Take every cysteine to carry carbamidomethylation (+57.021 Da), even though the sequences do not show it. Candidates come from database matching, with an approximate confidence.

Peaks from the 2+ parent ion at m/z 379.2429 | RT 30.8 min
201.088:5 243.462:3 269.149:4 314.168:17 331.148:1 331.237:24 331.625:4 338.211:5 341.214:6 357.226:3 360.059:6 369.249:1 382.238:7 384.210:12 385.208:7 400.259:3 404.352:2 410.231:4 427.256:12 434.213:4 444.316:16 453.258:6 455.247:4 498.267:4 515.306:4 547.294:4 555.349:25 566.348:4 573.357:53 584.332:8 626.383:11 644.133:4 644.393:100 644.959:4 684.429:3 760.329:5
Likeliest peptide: LAELLAK
Confidence in the match: almost certain, 98%
Alternatives: none
Elemental formula: C35H64N8O10 | Calculated mass: 756.4745 Da | Intensity explained: 68% | Backbone bonds with an ion: 4 of 6 | Measured neutral mass: 756.471 Da | Residues whose order the peaks leave open: L5-K7
Peak labels:
201.088,AE internal
314.168,b3
331.237,y3
427.256,b4
444.316,y4
555.349,y5-H2O
573.357,y5
626.383,y6-H2O
644.393,y6

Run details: For digestion, trypsin was used. For these measurements the instrument was timsTOF Pro.